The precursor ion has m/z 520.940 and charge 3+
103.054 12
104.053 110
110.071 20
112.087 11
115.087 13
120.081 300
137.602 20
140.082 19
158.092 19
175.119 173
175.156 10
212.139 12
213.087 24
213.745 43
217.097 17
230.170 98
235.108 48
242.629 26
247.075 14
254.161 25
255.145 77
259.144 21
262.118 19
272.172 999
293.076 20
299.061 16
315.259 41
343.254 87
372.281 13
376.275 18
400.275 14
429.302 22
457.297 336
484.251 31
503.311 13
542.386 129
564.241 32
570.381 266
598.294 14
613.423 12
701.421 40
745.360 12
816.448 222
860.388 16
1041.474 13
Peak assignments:
175.119: y1
272.172: y2
484.251: y4
242.629: y4^2+
598.294: y5
745.360: y6
860.388: y7
343.254: b1
457.297: b2
570.381: b3
701.421: b4
816.448: b5
158.092: y1-NH3
254.161: y2-H2O
255.145: y2-NH3
315.259: a1
429.302: a2
542.386: a3
213.087: internal PD
247.075: internal MD
262.118: internal FN
104.053: imm. M
112.087: imm. R-NH3
120.081: imm. F
230.170: tag ion
Leading candidate: (+229.16)-INLMDFNPDPR (0.99)
Calculated mass: 1559.7969 Da; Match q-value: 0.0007; Source protein: Sodium/iodide cotransporter (SLC5A5, Q92911); Protein's organism: Homo sapiens; Neutral mass: 1559.798 Da

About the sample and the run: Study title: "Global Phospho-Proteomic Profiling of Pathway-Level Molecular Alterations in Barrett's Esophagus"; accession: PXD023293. The sample material stems from Homo sapiens. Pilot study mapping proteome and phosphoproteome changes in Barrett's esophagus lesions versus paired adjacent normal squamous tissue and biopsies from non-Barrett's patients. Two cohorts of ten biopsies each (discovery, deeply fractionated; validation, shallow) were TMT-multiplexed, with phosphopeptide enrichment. The sample: material: esophageal biopsy; multiplexed: Barrett's esophagus, paired adjacent normal and non-Barrett's control biopsies. Enzyme used for proteolysis: trypsin. The instrument used was Q Exactive HF-X. Fragment m/z values are singly charged equivalents where a charge could be assigned, and as recorded otherwise.